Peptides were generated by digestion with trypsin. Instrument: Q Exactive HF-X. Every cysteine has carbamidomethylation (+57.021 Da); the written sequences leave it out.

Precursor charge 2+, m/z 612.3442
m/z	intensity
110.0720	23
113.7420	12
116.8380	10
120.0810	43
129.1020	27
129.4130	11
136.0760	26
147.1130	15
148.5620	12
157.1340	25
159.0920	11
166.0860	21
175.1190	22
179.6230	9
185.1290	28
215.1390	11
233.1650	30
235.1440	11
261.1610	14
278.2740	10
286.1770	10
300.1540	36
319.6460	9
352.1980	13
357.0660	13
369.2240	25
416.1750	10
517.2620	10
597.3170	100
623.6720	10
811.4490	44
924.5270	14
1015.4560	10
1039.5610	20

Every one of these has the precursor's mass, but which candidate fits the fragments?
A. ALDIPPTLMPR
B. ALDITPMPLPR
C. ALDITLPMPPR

ALDITLPMPPR, choice C. Matched b and y ions per candidate: 6 for A, 6 for B and 8 for C.

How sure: 0.99
Identified fragments: [(175.1190, "y1"), (369.2240, "y3"), (597.3170, "y5"), (811.4490, "y7"), (924.5270, "y8"), (1039.5610, "y9"), (185.1290, "b2"), (300.1540, "b3"), (352.1980, "y3-NH3"), (157.1340, "a2"), (215.1390, "IT internal")]